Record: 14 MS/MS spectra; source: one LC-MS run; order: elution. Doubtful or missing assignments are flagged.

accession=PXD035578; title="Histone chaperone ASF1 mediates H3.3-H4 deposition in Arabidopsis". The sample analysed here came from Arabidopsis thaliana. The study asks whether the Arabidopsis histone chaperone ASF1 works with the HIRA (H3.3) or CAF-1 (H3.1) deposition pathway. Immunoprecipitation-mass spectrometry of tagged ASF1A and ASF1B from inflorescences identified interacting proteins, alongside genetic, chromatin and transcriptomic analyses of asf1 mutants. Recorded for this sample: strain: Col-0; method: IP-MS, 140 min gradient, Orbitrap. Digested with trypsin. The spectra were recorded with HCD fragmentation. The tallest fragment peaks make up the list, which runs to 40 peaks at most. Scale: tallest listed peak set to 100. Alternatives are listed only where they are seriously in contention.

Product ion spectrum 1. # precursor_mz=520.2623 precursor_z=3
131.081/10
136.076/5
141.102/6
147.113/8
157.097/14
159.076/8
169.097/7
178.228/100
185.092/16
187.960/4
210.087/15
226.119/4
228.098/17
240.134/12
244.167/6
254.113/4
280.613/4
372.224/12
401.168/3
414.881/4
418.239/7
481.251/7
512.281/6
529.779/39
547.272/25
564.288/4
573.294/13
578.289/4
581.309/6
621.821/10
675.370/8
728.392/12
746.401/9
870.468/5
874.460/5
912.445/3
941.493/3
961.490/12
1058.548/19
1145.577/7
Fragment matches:
a2+ 131.08
internal-AP-CO 141.10
y1+ 147.11
internal-PS-CO 157.10
b2+ 159.08
internal-AP 169.10
internal-PS 185.09
b3-H2O+ 228.10
internal-PSSE 401.17
y9++ 481.25
internal-PSQAK 512.28
y10++ 529.78
y5+ 547.27
y11-H2O++ 564.29
y11++ 573.29
y12++ 621.82
y6+ 675.37
y7-H2O+ 728.39
y7+ 746.40
y8+ 874.46
y9+ 961.49
y10+ 1058.55
y11+ 1145.58
Best hit: ASSAPSPSQAKPSSEK, probability 99%
Share of listed intensity explained: 57%
Peptide ends: one end was not made by the enzyme

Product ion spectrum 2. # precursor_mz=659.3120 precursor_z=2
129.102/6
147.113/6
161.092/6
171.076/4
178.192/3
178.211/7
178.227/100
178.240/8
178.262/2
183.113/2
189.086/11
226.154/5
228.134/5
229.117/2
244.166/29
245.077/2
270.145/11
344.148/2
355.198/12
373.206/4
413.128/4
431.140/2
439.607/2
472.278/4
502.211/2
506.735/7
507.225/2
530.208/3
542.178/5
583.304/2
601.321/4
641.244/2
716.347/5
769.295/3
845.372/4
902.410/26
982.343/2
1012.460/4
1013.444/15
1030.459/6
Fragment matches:
y1-H2O+ 129.10
y1+ 147.11
a2+ 161.09
b2-H2O+ 171.08
b2+ 189.09
y2-H2O+ 226.15
internal-VQ 228.13
internal-EV 229.12
y2+ 244.17
internal-ED 245.08
b3-H2O+ 270.15
y3-H2O+ 355.20
y3+ 373.21
internal-GEDE 431.14
y4+ 472.28
y9-H2O++ 506.74
y9-NH3++ 507.23
y5-H2O+ 583.30
y5+ 601.32
y6+ 716.35
y8+ 902.41
y9-H2O+ 1012.46
y9-NH3+ 1013.44
y9+ 1030.46
Best hit: TSVQGEDEVEPK, probability 99%
Share of listed intensity explained: 54%
Peptide ends: one end was not made by the enzyme

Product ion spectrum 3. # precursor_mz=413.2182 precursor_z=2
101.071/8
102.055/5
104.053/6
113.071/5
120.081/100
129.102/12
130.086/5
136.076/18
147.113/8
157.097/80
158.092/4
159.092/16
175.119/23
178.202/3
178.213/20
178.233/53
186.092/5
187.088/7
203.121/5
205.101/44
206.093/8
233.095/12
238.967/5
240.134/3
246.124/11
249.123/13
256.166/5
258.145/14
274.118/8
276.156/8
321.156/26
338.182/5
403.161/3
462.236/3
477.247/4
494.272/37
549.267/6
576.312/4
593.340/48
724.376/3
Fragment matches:
immonium M 104.05
immonium Y 136.08
y1-NH3+ 158.09
y1+ 175.12
a2+ 205.10
b2+ 233.10
internal-VGV 256.17
y2-NH3+ 321.16
y2+ 338.18
y4-NH3+ 477.25
y4+ 494.27
y5-NH3+ 576.31
y5+ 593.34
y6+ 724.38
Best hit: TMVGVYR, probability 99%
Share of listed intensity explained: 36%
Peptide ends: one end was not made by the enzyme

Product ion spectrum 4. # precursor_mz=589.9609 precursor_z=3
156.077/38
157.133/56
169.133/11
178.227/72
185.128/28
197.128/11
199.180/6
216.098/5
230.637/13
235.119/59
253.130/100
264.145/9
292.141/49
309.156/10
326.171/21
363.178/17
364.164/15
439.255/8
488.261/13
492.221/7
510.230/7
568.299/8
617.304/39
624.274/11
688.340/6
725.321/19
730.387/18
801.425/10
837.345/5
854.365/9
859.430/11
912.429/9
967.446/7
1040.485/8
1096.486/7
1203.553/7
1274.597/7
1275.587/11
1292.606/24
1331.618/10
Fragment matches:
y1+ 156.08
a2+ 157.13
internal-PV-CO 169.13
b2+ 185.13
internal-PV 197.13
internal-TN 216.10
y2-H2O+ 235.12
y2+ 253.13
internal-PGH 292.14
internal-PVE 326.17
y3-H2O+ 363.18
y3-NH3+ 364.16
internal-PVEI 439.26
internal-PGHPV 488.26
y4-H2O+ 492.22
y4+ 510.23
internal-PVEIE 568.30
internal-PGHPVE 617.30
y5+ 624.27
y6+ 725.32
b8+ 801.43
y7+ 854.37
y8+ 967.45
y9+ 1096.49
y11-H2O+ 1274.60
y11-NH3+ 1275.59
y11+ 1292.61
Best hit: IAPGHPVEIETNEQPH, probability 99%
Share of listed intensity explained: 76%
Peptide ends: one end was not made by the enzyme

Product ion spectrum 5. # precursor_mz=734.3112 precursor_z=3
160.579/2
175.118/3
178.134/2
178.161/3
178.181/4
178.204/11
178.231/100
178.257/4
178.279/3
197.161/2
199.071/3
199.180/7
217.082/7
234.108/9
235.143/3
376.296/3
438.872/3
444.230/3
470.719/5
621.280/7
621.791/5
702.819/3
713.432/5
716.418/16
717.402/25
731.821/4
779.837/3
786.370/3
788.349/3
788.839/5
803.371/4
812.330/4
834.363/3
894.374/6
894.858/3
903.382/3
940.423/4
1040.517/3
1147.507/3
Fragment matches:
y2-NH3+ 217.08
y2+ 234.11
b9++ 470.72
b12++ 621.28
b13++ 702.82
b15-NH3++ 779.84
b15++ 788.35
b8+ 803.37
b18-NH3++ 894.37
b9+ 940.42
Best hit: KPGSDNGFHVSDYGNN[Deamidated]GGYTN, probability 70%; else KPGSDNGFHVSDYGN[Deamidated]NGGYTN, probability 10%

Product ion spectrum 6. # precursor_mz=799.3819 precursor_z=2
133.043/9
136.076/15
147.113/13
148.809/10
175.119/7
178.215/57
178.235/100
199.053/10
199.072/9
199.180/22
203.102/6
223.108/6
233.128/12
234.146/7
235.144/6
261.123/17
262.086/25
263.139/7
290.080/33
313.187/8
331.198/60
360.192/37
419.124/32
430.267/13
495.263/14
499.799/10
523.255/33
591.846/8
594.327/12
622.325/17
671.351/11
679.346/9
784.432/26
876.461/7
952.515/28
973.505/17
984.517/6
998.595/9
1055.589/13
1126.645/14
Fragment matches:
a1+ 133.04
immonium Y 136.08
y1+ 147.11
y2+ 234.15
a2+ 262.09
b2+ 290.08
y3-H2O+ 313.19
y3+ 331.20
internal-VPY 360.19
b3+ 419.12
y4+ 430.27
internal-PYVY 523.26
internal-PYVYV 622.33
y8+ 952.52
Best hit: C[Carbamidomethyl]EEAGVPYVYVPSK, probability 99%
Share of listed intensity explained: 44%
Peptide ends: one end was not made by the enzyme

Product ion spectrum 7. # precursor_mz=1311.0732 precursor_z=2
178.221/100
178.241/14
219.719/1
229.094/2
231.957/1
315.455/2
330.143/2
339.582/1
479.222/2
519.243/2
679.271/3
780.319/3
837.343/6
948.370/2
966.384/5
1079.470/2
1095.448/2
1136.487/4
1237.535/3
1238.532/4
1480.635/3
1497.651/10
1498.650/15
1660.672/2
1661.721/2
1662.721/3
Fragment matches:
internal-NGG 229.09
b4+ 330.14
y4+ 519.24
y5+ 679.27
y6+ 780.32
y7+ 837.34
y8-H2O+ 948.37
y8+ 966.38
y9+ 1079.47
y10+ 1136.49
y11+ 1237.54
y11+ isotope 1238.53
y13-NH3+ 1480.64
y13+ 1497.65
y13+ isotope 1498.65
Best hit: TNGGLATETDYPYTGIEGTC[Carbamidomethyl]DQEK as its M+1 isotope, probability 90%
Share of listed intensity explained: 33%

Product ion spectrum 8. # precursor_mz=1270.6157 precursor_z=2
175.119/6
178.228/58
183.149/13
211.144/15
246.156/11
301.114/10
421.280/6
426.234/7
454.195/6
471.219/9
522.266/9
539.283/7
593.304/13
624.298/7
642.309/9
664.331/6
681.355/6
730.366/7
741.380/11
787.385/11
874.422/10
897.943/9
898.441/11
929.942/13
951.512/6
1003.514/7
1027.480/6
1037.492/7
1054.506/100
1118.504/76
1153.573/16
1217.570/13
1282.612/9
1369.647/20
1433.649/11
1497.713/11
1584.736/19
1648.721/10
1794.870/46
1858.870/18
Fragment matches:
y1+ 175.12
y2+ 246.16
internal-NGE 301.11
internal-PLPL 421.28
internal-PLSQ 426.23
b5-NH3+ 454.20
b5+ 471.22
y4+ 522.27
y5+ 593.30
internal-PLSQSE 642.31
b7-NH3+ 664.33
b7+ 681.36
y6+ 730.37
y7+ 787.39
y8+ 874.42
y17-CH4SO++ 897.94
y17-CH4SO++ isotope 898.44
y17++ 929.94
y10-CH4SO+ 1054.51
y10+ 1118.50
y11-CH4SO+ 1153.57
y11+ 1217.57
y12-CH4SO+ 1282.61
y13-CH4SO+ 1369.65
y13+ 1433.65
y14-CH4SO+ 1497.71
y15-CH4SO+ 1584.74
y17-CH4SO+ 1794.87
y17+ 1858.87
Best hit: VANGEPLPLSQSEVPM[Oxidation]SGHAFEAR as its M+1 isotope, probability 98%
Share of listed intensity explained: 77%

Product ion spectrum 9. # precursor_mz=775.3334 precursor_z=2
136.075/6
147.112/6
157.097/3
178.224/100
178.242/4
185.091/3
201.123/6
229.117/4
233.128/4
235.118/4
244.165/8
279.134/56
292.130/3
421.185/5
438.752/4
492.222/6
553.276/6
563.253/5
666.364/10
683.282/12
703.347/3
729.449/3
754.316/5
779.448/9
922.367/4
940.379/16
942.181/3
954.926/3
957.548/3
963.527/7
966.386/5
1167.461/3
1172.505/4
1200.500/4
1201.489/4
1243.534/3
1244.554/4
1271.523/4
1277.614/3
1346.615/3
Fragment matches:
immonium Y 136.08
y2+ 279.13
internal-PHAD 421.19
b5+ 492.22
b6+ 563.25
internal-PHADFD 683.28
b9-H2O+ 922.37
b9+ 940.38
a11+ 1172.51
b11+ 1200.50
a12+ 1243.53
b12+ 1271.52
Best hit: GEAPHADFDPYAPY, probability 85%
Share of listed intensity explained: 36%
Peptide ends: one end was not made by the enzyme

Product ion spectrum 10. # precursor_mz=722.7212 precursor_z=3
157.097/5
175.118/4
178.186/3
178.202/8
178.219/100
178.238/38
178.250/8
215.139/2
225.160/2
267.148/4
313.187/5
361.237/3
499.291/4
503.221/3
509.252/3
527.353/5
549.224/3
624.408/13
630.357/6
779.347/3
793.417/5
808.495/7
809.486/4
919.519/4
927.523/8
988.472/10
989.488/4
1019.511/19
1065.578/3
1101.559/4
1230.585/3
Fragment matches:
y7++ 361.24
b5+ 499.29
y5+ 527.35
y6+ 624.41
y8+ 808.50
y9-NH3+ 919.52
b9+ 988.47
y19++ 1019.51
y10+ 1065.58
b10+ 1101.56
b11+ 1230.59
Best hit: KEAAVC[Carbamidomethyl]LSELEQSPPPAVLK, probability 90%
Share of listed intensity explained: 26%
Peptide ends: one end was not made by the enzyme

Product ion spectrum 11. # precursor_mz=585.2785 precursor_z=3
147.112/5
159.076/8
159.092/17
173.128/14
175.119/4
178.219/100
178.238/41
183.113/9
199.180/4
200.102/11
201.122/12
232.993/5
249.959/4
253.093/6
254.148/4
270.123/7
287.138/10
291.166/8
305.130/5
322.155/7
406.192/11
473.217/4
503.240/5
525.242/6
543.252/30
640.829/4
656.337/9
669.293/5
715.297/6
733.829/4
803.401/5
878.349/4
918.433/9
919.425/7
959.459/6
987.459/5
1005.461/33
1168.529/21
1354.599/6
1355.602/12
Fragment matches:
y1+ 147.11
internal-SA 159.08
immonium W 159.09
a2+ 173.13
b2-H2O+ 183.11
internal-AQ 200.10
b2+ 201.12
internal-HD 253.09
b3-H2O+ 254.15
y3+ 291.17
y4+ 406.19
internal-SAQW 473.22
y9++ 503.24
y5-H2O+ 525.24
y5+ 543.25
y6+ 656.34
y11-NH3++ 669.29
y7+ 803.40
y8+ 918.43
y9-H2O+ 987.46
y9+ 1005.46
y10+ 1168.53
y11+ 1354.60
Best hit: LSAQWYSS[Formyl]FLHDGSK, probability 85%
Share of listed intensity explained: 51%

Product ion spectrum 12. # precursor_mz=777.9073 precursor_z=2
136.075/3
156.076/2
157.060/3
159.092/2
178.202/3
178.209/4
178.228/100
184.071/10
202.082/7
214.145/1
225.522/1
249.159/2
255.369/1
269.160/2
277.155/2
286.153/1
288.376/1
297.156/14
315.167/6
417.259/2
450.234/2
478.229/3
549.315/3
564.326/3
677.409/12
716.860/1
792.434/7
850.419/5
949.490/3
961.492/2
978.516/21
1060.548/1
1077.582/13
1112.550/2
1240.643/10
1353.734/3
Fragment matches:
immonium Y 136.08
immonium W 159.09
b2-H2O+ 184.07
b2+ 202.08
internal-LY-CO 249.16
internal-LY 277.16
internal-VW 286.15
b3-H2O+ 297.16
b3+ 315.17
y3+ 417.26
a4+ 450.23
b4+ 478.23
y4+ 564.33
y5+ 677.41
y6+ 792.43
y7-NH3+ 961.49
y7+ 978.52
y8-NH3+ 1060.55
y8+ 1077.58
y9+ 1240.64
y10+ 1353.73
Best hit: [Carbamidomethyl]-GSLYVWDLFNRK, probability 70%

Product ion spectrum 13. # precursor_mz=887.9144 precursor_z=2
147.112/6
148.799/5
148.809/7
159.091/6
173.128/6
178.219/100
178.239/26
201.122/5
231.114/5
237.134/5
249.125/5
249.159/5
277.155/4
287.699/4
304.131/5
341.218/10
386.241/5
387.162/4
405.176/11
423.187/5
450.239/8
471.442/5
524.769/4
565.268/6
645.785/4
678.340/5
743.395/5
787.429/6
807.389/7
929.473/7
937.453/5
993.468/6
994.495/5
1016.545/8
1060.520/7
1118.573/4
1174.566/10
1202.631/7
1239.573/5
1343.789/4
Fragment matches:
y1+ 147.11
immonium W 159.09
b3-H2O+ 304.13
y4-CH4SO+ 386.24
b4-H2O+ 405.18
b4+ 423.19
y4+ 450.24
y5+ 565.27
y6+ 678.34
y7-CH4SO+ 743.40
y7+ 807.39
y8-CH4SO+ 929.47
y8+ 993.47
Best hit: SSFTINMWEIDGM[Oxidation]VK as its M+1 isotope, probability 99%
Share of listed intensity explained: 23%

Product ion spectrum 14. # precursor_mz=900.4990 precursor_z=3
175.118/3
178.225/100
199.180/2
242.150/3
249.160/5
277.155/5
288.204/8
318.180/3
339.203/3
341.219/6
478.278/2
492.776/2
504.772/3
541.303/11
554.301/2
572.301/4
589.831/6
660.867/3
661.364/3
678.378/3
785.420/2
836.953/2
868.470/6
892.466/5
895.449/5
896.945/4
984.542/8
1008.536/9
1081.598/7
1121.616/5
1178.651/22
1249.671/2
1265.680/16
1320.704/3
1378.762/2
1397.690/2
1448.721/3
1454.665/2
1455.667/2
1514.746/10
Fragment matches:
y1+ 175.12
y8++ 492.78
b10++ 504.77
y9++ 541.30
b6+ 572.30
y10++ 589.83
b13++ 660.87
b13++ isotope 661.36
internal-PPELLQ 678.38
b9+ 895.45
y8+ 984.54
b10+ 1008.54
y9+ 1081.60
b11+ 1121.62
y10+ 1178.65
b12+ 1249.67
y11+ 1265.68
b13+ 1320.70
y12+ 1378.76
Best hit: KGEGSLPPELLQAISPPPLELQTQR as its M+1 isotope, probability 90%
Share of listed intensity explained: 40%